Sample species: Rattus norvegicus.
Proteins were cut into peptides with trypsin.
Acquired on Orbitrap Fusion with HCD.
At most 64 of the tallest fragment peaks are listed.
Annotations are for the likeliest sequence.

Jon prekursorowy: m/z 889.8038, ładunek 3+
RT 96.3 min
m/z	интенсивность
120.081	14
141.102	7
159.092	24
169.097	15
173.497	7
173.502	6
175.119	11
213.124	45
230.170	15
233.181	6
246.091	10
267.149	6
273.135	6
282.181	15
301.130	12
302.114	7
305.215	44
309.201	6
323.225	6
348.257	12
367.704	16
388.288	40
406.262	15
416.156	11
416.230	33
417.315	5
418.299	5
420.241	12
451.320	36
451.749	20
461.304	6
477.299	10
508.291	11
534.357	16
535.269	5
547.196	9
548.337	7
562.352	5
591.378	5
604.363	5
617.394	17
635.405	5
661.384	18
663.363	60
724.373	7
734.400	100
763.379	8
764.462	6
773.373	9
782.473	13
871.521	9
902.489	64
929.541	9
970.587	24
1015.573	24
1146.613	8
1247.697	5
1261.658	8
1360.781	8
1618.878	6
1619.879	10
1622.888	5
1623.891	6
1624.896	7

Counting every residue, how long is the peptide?
A total of 18 residues.

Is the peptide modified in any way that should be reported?
Yes, the following: a TMTpro tag on the N-terminus, oxidation on M17 and a TMTpro tag on K18.

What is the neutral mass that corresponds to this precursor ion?
Mass (neutral) 2666.390 Da, computed as (m/z − 1.00728) × 3.

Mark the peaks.
451.32: y1, 406.26: b1, 477.30: b2, 548.34: b3, 663.36: b4, 734.40: b5, 902.49: b7, 1015.57: b8, 1146.61: b9, 534.36: y2-CH4SO, 635.41: y3-CH4SO, 782.47: y4-CH4SO, 929.54: y5-CH4SO, 282.18: int. PAI, 416.16: int. NWD, 547.20: int. MNWD, 120.08: imm(F), 159.09: imm(W), 305.22: tag ion

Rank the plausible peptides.
1. [+304.2071]-TAADAPAIMNWDLFFTM[+15.9949]K[+304.2071] [probable, 85%]

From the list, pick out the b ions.
b1, b2, b3, b4, b5, b7, b8 and b9.

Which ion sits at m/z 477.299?
m/z 477.299 represents b2, namely the first 2 residues (TA), charge 1+.

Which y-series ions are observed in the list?
y1.